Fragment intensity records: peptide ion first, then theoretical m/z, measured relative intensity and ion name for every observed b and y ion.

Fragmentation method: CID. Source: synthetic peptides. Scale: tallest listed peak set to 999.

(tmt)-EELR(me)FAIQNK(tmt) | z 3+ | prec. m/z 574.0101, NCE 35
#1 (616.887, 999) (y8++)
#2 (488.255, 400) (b2)
#3 (618.377, 330) (y3)
#4 (490.319, 260) (y2)
#5 (681.409, 260) (y9++)
#6 (601.339, 240) (b3)
#7 (672.877, 150) (b9++)
#8 (376.276, 110) (y1)
#9 (459.766, 100) (b5++)
#10 (615.856, 100) (b8++)
#11 (731.461, 100) (y4)
#12 (359.213, 90) (b1)
#13 (386.232, 80) (b4++)
#14 (551.827, 70) (b7++)
#15 (802.498, 70) (y5)
#16 (949.567, 60) (y6)
#17 (495.285, 40) (b6++)
#18 (560.345, 20) (y7++)
#19 (989.562, 20) (b6)
#20 (1102.646, 20) (b7)
#21 (366.234, 10) (y4++)
#22 (475.287, 10) (y6++)
#23 (1230.704, 10) (b8)

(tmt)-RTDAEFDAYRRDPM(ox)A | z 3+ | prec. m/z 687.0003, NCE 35
#1 (863.429, 999) (b12++)
#2 (334.143, 322) (y3)
#3 (1064.521, 276) (b7)
#4 (602.346, 184) (b3)
#5 (498.240, 172) (y8++)
#6 (629.288, 149) (y10++)
#7 (802.426, 138) (b5)
#8 (532.764, 126) (b7++)
#9 (805.915, 115) (b11++)
#10 (729.328, 92) (y12++)
#11 (727.865, 69) (b10++)
#12 (462.721, 57) (y7++)
#13 (301.677, 46) (b3++)
#14 (555.753, 46) (y9++)
#15 (1454.723, 34) (b10)
#16 (386.271, 23) (b1)
#17 (401.716, 23) (b5++)
#18 (673.383, 23) (b4)
#19 (837.365, 23) (y14++)
#20 (924.436, 23) (y7)
#21 (237.090, 11) (y2)
#22 (487.319, 11) (b2)
#23 (605.271, 11) (y5)
#24 (786.841, 11) (y13++)
#25 (911.955, 11) (b13++)

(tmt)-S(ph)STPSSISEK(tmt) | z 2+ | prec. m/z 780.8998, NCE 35
#1 (976.551, 999) (y7)
#2 (592.350, 759) (y3)
#3 (682.301, 529) (b4)
#4 (376.276, 420) (y1)
#5 (1164.631, 300) (y9)
#6 (705.434, 200) (y4)
#7 (397.169, 180) (b1)
#8 (769.333, 160) (b5)
#9 (792.466, 150) (y5)
#10 (505.318, 130) (y2)
#11 (1077.599, 130) (y8)
#12 (1185.524, 130) (b9)
#13 (585.248, 120) (b3)
#14 (879.498, 110) (y6)
#15 (539.303, 70) (y8++)
#16 (969.449, 50) (b7)
#17 (440.253, 30) (y6++)
#18 (484.201, 30) (b2)
#19 (582.819, 30) (y9++)
#20 (856.365, 20) (b6)
#21 (1056.481, 20) (b8)

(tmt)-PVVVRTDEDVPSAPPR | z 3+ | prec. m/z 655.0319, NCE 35
#1 (620.840, 999) (b9++)
#2 (723.415, 509) (y7)
#3 (498.806, 470) (b7++)
#4 (624.346, 250) (y6)
#5 (797.936, 150) (b13++)
#6 (967.484, 140) (y9)
#7 (670.334, 110) (y12++)
#8 (762.417, 90) (b12++)
#9 (563.327, 80) (b8++)
#10 (525.360, 60) (b3)
#11 (838.442, 60) (y8)
#12 (390.768, 40) (b5++)
#13 (894.988, 40) (b15++)
#14 (369.224, 30) (y3)
#15 (769.402, 30) (y14++)
#16 (312.677, 20) (y6++)
#17 (426.291, 20) (b2)
#18 (440.262, 20) (y4)
#19 (441.292, 20) (b6++)
#20 (527.294, 20) (y5)
#21 (818.936, 20) (y15++)
#22 (846.462, 20) (b14++)
#23 (1183.559, 20) (y11)
#24 (1082.511, 10) (y10)
#25 (1339.660, 10) (y12)

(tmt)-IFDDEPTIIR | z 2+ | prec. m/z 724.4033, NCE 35
#1 (599.388, 999) (y5)
#2 (605.350, 939) (b3)
#3 (843.457, 589) (y7)
#4 (849.419, 539) (b5)
#5 (728.430, 500) (y6)
#6 (1105.552, 330) (y9)
#7 (343.254, 260) (b1)
#8 (490.323, 140) (b2)
#9 (1273.688, 120) (b9)
#10 (1160.604, 100) (b8)
#11 (958.484, 90) (y8)
#12 (1047.520, 90) (b7)
#13 (720.377, 60) (b4)
#14 (401.287, 20) (y3)
#15 (288.203, 10) (y2)
#16 (502.335, 10) (y4)

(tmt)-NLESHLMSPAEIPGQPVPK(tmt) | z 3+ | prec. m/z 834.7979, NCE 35
#1 (776.406, 999) (b12++)
#2 (719.864, 592) (b11++)
#3 (951.582, 592) (y7)
#4 (917.472, 370) (b15++)
#5 (669.450, 333) (y4)
#6 (473.328, 222) (y2)
#7 (476.295, 148) (y7++)
#8 (571.297, 111) (b8++)
#9 (376.276, 74) (y1)
#10 (1015.533, 74) (b17++)
#11 (1141.587, 74) (b8)
#12 (1551.804, 74) (b12)
#13 (655.342, 37) (b10++)
#14 (724.919, 37) (y12++)
#15 (824.932, 37) (b13++)
#16 (1054.555, 37) (b7)

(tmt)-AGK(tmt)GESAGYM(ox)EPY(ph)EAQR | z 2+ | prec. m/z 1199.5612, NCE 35
#1 (1119.418, 999) (y8)
#2 (843.340, 150) (y6)
#3 (901.551, 110) (b5)
#4 (1555.783, 60) (b11)
#5 (715.487, 50) (b3)
#6 (1112.505, 50) (b16++)
#7 (1497.572, 50) (y12)
#8 (1059.620, 40) (b7)
#9 (1049.461, 30) (y16++)
#10 (1116.641, 30) (b8)
#11 (1339.502, 30) (y10)
#12 (374.215, 20) (y3)
#13 (772.508, 20) (b4)
#14 (778.395, 20) (b11++)
#15 (988.583, 20) (b6)
#16 (1279.705, 20) (b9)
#17 (1426.740, 20) (b10)
#18 (746.287, 10) (y5)
#19 (972.382, 10) (y7)
#20 (1048.476, 10) (b15++)
#21 (1410.540, 10) (y11)
#22 (1683.636, 10) (y14)